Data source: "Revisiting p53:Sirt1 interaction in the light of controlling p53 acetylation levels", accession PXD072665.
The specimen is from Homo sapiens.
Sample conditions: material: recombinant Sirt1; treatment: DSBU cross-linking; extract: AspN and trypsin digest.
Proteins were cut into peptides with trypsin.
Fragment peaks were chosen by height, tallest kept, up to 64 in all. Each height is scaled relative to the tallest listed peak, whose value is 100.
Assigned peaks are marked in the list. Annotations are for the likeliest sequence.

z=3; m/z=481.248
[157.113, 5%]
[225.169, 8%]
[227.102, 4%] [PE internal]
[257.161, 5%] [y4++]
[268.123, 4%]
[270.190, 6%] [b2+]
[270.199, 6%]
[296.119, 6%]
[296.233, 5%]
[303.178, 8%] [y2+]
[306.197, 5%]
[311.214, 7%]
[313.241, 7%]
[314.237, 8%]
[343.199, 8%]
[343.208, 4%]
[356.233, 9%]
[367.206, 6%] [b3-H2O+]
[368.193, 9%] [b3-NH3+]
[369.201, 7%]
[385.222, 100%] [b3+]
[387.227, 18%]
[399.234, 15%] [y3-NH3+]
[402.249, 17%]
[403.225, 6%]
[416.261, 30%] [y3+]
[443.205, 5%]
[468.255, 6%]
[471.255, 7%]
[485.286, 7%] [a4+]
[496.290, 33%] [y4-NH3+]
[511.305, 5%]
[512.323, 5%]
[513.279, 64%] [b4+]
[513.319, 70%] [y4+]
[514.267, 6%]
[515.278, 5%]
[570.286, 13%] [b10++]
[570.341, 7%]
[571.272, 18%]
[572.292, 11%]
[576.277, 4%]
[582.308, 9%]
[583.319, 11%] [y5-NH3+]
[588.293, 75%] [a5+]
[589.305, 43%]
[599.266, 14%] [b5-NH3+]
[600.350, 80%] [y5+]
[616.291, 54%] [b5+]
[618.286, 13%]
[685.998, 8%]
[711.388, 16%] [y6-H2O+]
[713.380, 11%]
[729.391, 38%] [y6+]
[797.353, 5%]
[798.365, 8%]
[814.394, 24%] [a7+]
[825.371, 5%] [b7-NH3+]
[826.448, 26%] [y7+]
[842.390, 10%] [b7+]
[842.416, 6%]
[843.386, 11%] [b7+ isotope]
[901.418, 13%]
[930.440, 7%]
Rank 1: RLDQCPESPLQR - 0.99
Modifications: none
Elemental formula: C59H100N20O20S
Monoisotopic mass: 1440.7143 Da
Share of listed intensity explained: 69%
Cleavages seen: 9 of 11
From protein: Keratinocyte proline-rich protein (KPRP, Q5T749)
Location: 387-398
Protein's organism: Homo sapiens
Order taken from the database: R1-L2, Q11-R12